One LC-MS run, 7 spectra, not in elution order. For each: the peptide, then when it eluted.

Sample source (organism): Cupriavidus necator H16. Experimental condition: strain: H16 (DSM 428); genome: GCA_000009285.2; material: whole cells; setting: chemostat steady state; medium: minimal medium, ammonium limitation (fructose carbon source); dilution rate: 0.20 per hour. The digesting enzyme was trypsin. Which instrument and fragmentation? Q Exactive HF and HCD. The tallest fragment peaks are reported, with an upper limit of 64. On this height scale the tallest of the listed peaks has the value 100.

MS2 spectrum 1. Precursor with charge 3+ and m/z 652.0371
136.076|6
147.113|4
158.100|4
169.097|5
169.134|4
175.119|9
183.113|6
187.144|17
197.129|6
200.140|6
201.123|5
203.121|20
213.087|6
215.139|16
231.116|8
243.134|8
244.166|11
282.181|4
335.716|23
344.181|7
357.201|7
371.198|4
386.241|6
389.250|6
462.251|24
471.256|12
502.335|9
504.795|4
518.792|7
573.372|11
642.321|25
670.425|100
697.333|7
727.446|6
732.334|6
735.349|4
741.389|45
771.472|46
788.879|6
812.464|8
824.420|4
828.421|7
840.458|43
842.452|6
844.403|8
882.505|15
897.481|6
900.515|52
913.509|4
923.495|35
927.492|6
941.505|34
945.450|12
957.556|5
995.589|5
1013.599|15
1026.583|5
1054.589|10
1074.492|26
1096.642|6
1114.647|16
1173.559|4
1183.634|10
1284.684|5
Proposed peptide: ALREGDVVTLETPALTLR (99%)
Explained peaks:
136.076|6 [?]
147.113|4 [?]
158.100|4 [?]
169.097|5 [PA internal]
169.134|4 [?]
175.119|9 [y1]
183.113|6 [VT-H2O internal]
187.144|17 [TL-CO internal]
197.129|6 [TL-H2O internal]
200.140|6 [?]
201.123|5 [VT internal]
203.121|20 [?]
213.087|6 [?]
215.139|16 [TL internal]
231.116|8 [?]
243.134|8 [LE internal]
244.166|11 [?]
282.181|4 [PAL internal]
335.716|23 [y6²⁺]
344.181|7 [TLE internal]
357.201|7 [?]
371.198|4 [b7²⁺]
386.241|6 [y7²⁺]
389.250|6 [y3]
462.251|24 [b9-H2O²⁺]
471.256|12 [b9²⁺]
502.335|9 [y4]
504.795|4 [?]
518.792|7 [b10-H2O²⁺]
573.372|11 [y5]
642.321|25 [b6]
670.425|100 [y6]
697.333|7 [?]
727.446|6 [?]
732.334|6 [?]
735.349|4 [?]
741.389|45 [b7]
771.472|46 [y7]
788.879|6 [?]
812.464|8 [a8]
824.420|4 [?]
828.421|7 [?]
840.458|43 [b8]
842.452|6 [?]
844.403|8 [?]
882.505|15 [y8-H2O]
897.481|6 [?]
900.515|52 [y8]
913.509|4 [a9]
923.495|35 [b9-H2O]
927.492|6 [?]
941.505|34 [b9]
945.450|12 [?]
957.556|5 [?]
995.589|5 [y9-H2O]
1013.599|15 [y9]
1026.583|5 [?]
1054.589|10 [b10]
1074.492|26 [?]
1096.642|6 [y10-H2O]
1114.647|16 [y10]
1173.559|4 [?]
1183.634|10 [b11]
1284.684|5 [b12]
tR = 47.0 min

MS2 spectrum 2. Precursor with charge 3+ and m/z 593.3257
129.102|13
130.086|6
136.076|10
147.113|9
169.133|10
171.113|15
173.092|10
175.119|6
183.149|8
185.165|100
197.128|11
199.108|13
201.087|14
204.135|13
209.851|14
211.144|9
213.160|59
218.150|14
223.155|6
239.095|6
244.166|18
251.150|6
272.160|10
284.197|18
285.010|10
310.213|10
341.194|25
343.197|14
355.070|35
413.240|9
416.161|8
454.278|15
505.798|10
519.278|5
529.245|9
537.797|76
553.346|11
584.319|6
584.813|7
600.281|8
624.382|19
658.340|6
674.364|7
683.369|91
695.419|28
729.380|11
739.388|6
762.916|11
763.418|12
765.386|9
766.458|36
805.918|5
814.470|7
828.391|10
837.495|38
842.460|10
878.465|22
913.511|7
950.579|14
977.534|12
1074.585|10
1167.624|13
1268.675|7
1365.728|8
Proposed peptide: IVAEPTGC(+57.02)LAAAAVLHGK (99%)
Explained peaks:
129.102|13 [y1-H2O]
130.086|6 [y1-NH3]
136.076|10 [?]
147.113|9 [y1]
169.133|10 [?]
171.113|15 [VA internal]
173.092|10 [AE-CO internal]
175.119|6 [?]
183.149|8 [?]
185.165|100 [a2]
197.128|11 [?]
199.108|13 [PT internal]
201.087|14 [AE internal]
204.135|13 [y2]
209.851|14 [?]
211.144|9 [?]
213.160|59 [b2]
218.150|14 [?]
223.155|6 [LH-CO internal]
239.095|6 [?]
244.166|18 [?]
251.150|6 [LH internal]
272.160|10 [?]
284.197|18 [b3]
285.010|10 [?]
310.213|10 [?]
341.194|25 [y3]
343.197|14 [?]
355.070|35 [?]
413.240|9 [b4]
416.161|8 [PTGC(+57.02) internal]
454.278|15 [y4]
505.798|10 [?]
519.278|5 [?]
529.245|9 [PTGC(+57.02)L internal]
537.797|76 [?]
553.346|11 [y5]
584.319|6 [y12²⁺]
584.813|7 [?]
600.281|8 [PTGC(+57.02)LA internal]
624.382|19 [y6]
658.340|6 [?]
674.364|7 [y14-H2O²⁺]
683.369|91 [y14²⁺]
695.419|28 [y7]
729.380|11 [?]
739.388|6 [?]
762.916|11 [?]
763.418|12 [?]
765.386|9 [?]
766.458|36 [y8]
805.918|5 [?]
814.470|7 [?]
828.391|10 [b8]
837.495|38 [y9]
842.460|10 [?]
878.465|22 [?]
913.511|7 [?]
950.579|14 [y10]
977.534|12 [?]
1074.585|10 [?]
1167.624|13 [y12]
1268.675|7 [y13]
1365.728|8 [y14]
tR = 40.0 min

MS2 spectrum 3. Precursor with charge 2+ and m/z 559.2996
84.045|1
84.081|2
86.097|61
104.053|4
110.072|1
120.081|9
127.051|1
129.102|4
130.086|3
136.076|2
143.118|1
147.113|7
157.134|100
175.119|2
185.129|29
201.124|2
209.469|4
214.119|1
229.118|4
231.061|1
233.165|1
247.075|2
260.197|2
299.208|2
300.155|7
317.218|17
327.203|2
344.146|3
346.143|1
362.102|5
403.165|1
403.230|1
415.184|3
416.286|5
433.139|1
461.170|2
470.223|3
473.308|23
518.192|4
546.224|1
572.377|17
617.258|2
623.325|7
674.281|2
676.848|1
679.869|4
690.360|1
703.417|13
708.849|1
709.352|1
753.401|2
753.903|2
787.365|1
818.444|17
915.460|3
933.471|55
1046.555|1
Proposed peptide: ALDDMVGVGLK (99%)
Explained peaks:
84.045|1 [?]
84.081|2 [immonium K-NH3]
86.097|61 [immonium L/I]
104.053|4 [immonium M]
110.072|1 [?]
120.081|9 [?]
127.051|1 [?]
129.102|4 [y1-H2O]
130.086|3 [y1-NH3]
136.076|2 [?]
143.118|1 [?]
147.113|7 [y1]
157.134|100 [a2]
175.119|2 [?]
185.129|29 [b2]
201.124|2 [LD-CO internal]
209.469|4 [?]
214.119|1 [GVG internal]
229.118|4 [LD internal]
231.061|1 [DD internal]
233.165|1 [?]
247.075|2 [DM internal]
260.197|2 [y2]
299.208|2 [y3-H2O]
300.155|7 [b3]
317.218|17 [y3]
327.203|2 [GVGL internal]
344.146|3 [LDD internal]
346.143|1 [DMV internal]
362.102|5 [DDM internal]
403.165|1 [DMVG internal]
403.230|1 [?]
415.184|3 [b4]
416.286|5 [y4]
433.139|1 [?]
461.170|2 [DDMV internal]
470.223|3 [?]
473.308|23 [y5]
518.192|4 [?]
546.224|1 [b5]
572.377|17 [y6]
617.258|2 [?]
623.325|7 [?]
674.281|2 [?]
676.848|1 [?]
679.869|4 [?]
690.360|1 [?]
703.417|13 [y7]
708.849|1 [?]
709.352|1 [?]
753.401|2 [?]
753.903|2 [?]
787.365|1 [?]
818.444|17 [y8]
915.460|3 [y9-H2O]
933.471|55 [y9]
1046.555|1 [y10]
tR = 44.6 min

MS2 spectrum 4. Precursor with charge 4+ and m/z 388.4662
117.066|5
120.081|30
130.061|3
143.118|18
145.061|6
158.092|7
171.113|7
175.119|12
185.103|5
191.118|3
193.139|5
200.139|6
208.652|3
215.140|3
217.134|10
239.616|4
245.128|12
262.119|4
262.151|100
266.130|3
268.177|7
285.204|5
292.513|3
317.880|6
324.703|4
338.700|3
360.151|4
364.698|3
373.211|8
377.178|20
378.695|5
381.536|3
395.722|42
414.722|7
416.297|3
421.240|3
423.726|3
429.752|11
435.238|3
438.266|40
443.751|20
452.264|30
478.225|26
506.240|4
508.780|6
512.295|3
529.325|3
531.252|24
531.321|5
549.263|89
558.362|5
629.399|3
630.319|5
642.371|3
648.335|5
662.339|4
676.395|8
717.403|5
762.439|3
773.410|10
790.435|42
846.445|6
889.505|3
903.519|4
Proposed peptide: KRPFFNIVATDSR (99%)
Explained peaks:
117.066|5 [?]
120.081|30 [immonium F]
130.061|3 [?]
143.118|18 [VA-CO internal]
145.061|6 [?]
158.092|7 [y1-NH3]
171.113|7 [VA internal]
175.119|12 [y1]
185.103|5 [?]
191.118|3 [?]
193.139|5 [?]
200.139|6 [?]
208.652|3 [?]
215.140|3 [?]
217.134|10 [?]
239.616|4 [y4²⁺]
245.128|12 [y2-NH3]
262.119|4 [FN internal]
262.151|100 [y2]
266.130|3 [y5-H2O²⁺]
268.177|7 [b2-NH3]
285.204|5 [b2]
292.513|3 [?]
317.880|6 [?]
324.703|4 [?]
338.700|3 [b5²⁺]
360.151|4 [y3-NH3]
364.698|3 [?]
373.211|8 [?]
377.178|20 [y3]
378.695|5 [?]
381.536|3 [?]
395.722|42 [b6²⁺]
414.722|7 [?]
416.297|3 [?]
421.240|3 [?]
423.726|3 [?]
429.752|11 [?]
435.238|3 [?]
438.266|40 [?]
443.751|20 [b7-NH3²⁺]
452.264|30 [b7²⁺]
478.225|26 [y4]
506.240|4 [PFFN internal]
508.780|6 [?]
512.295|3 [b4-NH3]
529.325|3 [b4]
531.252|24 [y5-H2O]
531.321|5 [?]
549.263|89 [y5]
558.362|5 [?]
629.399|3 [?]
630.319|5 [y6-H2O]
642.371|3 [?]
648.335|5 [y6]
662.339|4 [?]
676.395|8 [b5]
717.403|5 [?]
762.439|3 [a6]
773.410|10 [b6-NH3]
790.435|42 [b6]
846.445|6 [?]
889.505|3 [?]
903.519|4 [b7]
tR = 31.8 min

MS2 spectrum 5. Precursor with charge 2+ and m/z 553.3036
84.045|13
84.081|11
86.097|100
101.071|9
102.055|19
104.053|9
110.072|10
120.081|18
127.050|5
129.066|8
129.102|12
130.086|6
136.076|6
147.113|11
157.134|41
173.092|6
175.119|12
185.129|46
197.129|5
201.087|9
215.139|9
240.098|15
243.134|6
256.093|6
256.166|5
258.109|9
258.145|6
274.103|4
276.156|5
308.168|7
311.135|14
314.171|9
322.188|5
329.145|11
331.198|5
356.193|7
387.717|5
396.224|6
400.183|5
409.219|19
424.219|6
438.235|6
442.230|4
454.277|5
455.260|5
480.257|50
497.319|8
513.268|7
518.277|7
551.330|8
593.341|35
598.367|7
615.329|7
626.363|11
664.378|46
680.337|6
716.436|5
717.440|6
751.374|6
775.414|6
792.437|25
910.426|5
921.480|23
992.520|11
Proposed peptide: LAEQAIASFR (99%)
Explained peaks:
84.045|13 [immonium E-H2O]
84.081|11 [?]
86.097|100 [immonium L/I]
101.071|9 [immonium Q]
102.055|19 [immonium E]
104.053|9 [?]
110.072|10 [?]
120.081|18 [immonium F]
127.050|5 [?]
129.066|8 [?]
129.102|12 [?]
130.086|6 [?]
136.076|6 [?]
147.113|11 [?]
157.134|41 [a2]
173.092|6 [AE-CO internal]
175.119|12 [y1]
185.129|46 [b2]
197.129|5 [?]
201.087|9 [AE internal]
215.139|9 [?]
240.098|15 [EQ-H2O internal]
243.134|6 [?]
256.093|6 [?]
256.166|5 [AIA internal]
258.109|9 [EQ internal]
258.145|6 [?]
274.103|4 [?]
276.156|5 [?]
308.168|7 [?]
311.135|14 [AEQ-H2O internal]
314.171|9 [b3]
322.188|5 [y2]
329.145|11 [AEQ internal]
331.198|5 [?]
356.193|7 [?]
387.717|5 [y7-H2O²⁺]
396.224|6 [?]
400.183|5 [AEQA internal]
409.219|19 [y3]
424.219|6 [b4-H2O]
438.235|6 [?]
442.230|4 [b4]
454.277|5 [?]
455.260|5 [?]
480.257|50 [y4]
497.319|8 [?]
513.268|7 [b5]
518.277|7 [?]
551.330|8 [?]
593.341|35 [y5]
598.367|7 [?]
615.329|7 [?]
626.363|11 [?]
664.378|46 [y6]
680.337|6 [?]
716.436|5 [?]
717.440|6 [?]
751.374|6 [?]
775.414|6 [y7-NH3]
792.437|25 [y7]
910.426|5 [?]
921.480|23 [y8]
992.520|11 [y9]
tR = 36.7 min

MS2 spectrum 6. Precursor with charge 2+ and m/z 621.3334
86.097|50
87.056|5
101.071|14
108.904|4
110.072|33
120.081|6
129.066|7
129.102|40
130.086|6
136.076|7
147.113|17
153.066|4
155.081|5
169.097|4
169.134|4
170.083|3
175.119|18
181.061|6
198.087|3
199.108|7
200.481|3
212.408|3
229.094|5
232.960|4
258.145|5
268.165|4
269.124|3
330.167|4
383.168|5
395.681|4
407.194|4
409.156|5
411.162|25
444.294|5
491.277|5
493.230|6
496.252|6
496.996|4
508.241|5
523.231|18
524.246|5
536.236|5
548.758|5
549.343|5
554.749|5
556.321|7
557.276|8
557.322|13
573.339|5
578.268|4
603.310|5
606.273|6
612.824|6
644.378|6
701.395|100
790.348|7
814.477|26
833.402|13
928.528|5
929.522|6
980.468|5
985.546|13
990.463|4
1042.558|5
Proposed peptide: AGAGGNIGAEVVAR (99%)
Explained peaks:
86.097|50 [immonium L/I]
87.056|5 [immonium N]
101.071|14 [a2]
108.904|4 [?]
110.072|33 [?]
120.081|6 [?]
129.066|7 [b2]
129.102|40 [?]
130.086|6 [?]
136.076|7 [?]
147.113|17 [?]
153.066|4 [?]
155.081|5 [?]
169.097|4 [?]
169.134|4 [?]
170.083|3 [?]
175.119|18 [y1]
181.061|6 [?]
198.087|3 [?]
199.108|7 [?]
200.481|3 [?]
212.408|3 [?]
229.094|5 [GGN internal]
232.960|4 [?]
258.145|5 [?]
268.165|4 [?]
269.124|3 [?]
330.167|4 [?]
383.168|5 [?]
395.681|4 [?]
407.194|4 [?]
409.156|5 [?]
411.162|25 [b6-NH3]
444.294|5 [y4]
491.277|5 [?]
493.230|6 [?]
496.252|6 [?]
496.996|4 [?]
508.241|5 [?]
523.231|18 [?]
524.246|5 [b7-NH3]
536.236|5 [?]
548.758|5 [?]
549.343|5 [?]
554.749|5 [?]
556.321|7 [?]
557.276|8 [?]
557.322|13 [?]
573.339|5 [y5]
578.268|4 [?]
603.310|5 [?]
606.273|6 [?]
612.824|6 [p-NH3²⁺]
644.378|6 [y6]
701.395|100 [y7]
790.348|7 [?]
814.477|26 [y8]
833.402|13 [?]
928.528|5 [y9]
929.522|6 [?]
980.468|5 [?]
985.546|13 [y10]
990.463|4 [?]
1042.558|5 [y11]
tR = 28.7 min

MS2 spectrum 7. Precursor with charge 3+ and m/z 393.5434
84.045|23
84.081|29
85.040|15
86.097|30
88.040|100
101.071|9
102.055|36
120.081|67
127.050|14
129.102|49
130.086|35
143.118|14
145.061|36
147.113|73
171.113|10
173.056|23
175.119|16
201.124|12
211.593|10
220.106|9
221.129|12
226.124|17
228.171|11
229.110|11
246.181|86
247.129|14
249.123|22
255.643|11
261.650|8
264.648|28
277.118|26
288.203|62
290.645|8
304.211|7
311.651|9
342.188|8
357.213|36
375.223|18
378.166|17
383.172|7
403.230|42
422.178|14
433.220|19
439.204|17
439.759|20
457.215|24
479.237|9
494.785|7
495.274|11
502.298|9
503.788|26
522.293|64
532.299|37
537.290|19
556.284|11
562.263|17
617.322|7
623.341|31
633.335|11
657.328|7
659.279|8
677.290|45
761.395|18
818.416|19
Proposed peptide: DGQRVTFEVK (99%)
Explained peaks:
84.045|23 [immonium E-H2O]
84.081|29 [immonium K-NH3]
85.040|15 [?]
86.097|30 [?]
88.040|100 [a1]
101.071|9 [immonium Q]
102.055|36 [immonium E]
120.081|67 [immonium F]
127.050|14 [?]
129.102|49 [y1-H2O]
130.086|35 [y1-NH3]
143.118|14 [?]
145.061|36 [a2]
147.113|73 [y1]
171.113|10 [?]
173.056|23 [b2]
175.119|16 [?]
201.124|12 [VT internal]
211.593|10 [?]
220.106|9 [b4-H2O²⁺]
221.129|12 [TF-CO internal]
226.124|17 [?]
228.171|11 [y2-H2O]
229.110|11 [b4²⁺]
246.181|86 [y2]
247.129|14 [?]
249.123|22 [TF internal]
255.643|11 [?]
261.650|8 [y4²⁺]
264.648|28 [?]
277.118|26 [FE internal]
288.203|62 [?]
290.645|8 [?]
304.211|7 [?]
311.651|9 [?]
342.188|8 [GQR internal]
357.213|36 [y3-H2O]
375.223|18 [y3]
378.166|17 [TFE internal]
383.172|7 [?]
403.230|42 [?]
422.178|14 [?]
433.220|19 [?]
439.204|17 [b4-H2O]
439.759|20 [y7²⁺]
457.215|24 [b4]
479.237|9 [?]
494.785|7 [y8-H2O²⁺]
495.274|11 [y8-NH3²⁺]
502.298|9 [?]
503.788|26 [y8²⁺]
522.293|64 [y4]
532.299|37 [y9²⁺]
537.290|19 [?]
556.284|11 [b5]
562.263|17 [?]
617.322|7 [?]
623.341|31 [y5]
633.335|11 [?]
657.328|7 [b6]
659.279|8 [?]
677.290|45 [?]
761.395|18 [?]
818.416|19 [?]
Apparently also in the isolation window: RFEEDVDIR [z=3] - y1 175.119, y2 288.203, y3 403.230, b3 433.220, y4 502.298, b4 562.263, y5 617.322, b5 677.290
tR = 26.7 min